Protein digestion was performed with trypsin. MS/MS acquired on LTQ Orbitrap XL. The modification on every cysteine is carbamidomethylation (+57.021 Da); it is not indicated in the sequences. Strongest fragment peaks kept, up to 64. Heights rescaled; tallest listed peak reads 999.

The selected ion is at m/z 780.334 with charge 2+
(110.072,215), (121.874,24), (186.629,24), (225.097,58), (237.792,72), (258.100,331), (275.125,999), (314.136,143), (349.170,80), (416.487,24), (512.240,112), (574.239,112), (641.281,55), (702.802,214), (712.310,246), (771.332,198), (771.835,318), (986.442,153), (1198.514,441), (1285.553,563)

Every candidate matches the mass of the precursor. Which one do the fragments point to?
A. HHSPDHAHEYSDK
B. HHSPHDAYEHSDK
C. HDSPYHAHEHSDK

It's A: HHSPDHAHEYSDK.

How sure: 99%
Assignments:
mz,ion
110.072,immonium H
225.097,HS internal
275.125,b2
349.170,y3
512.240,y4
574.239,b5
641.281,y5
702.802,y12-H2O++
771.332,precursor-H2O++
771.835,precursor-NH3++
986.442,y8
1198.514,y10
1285.553,y11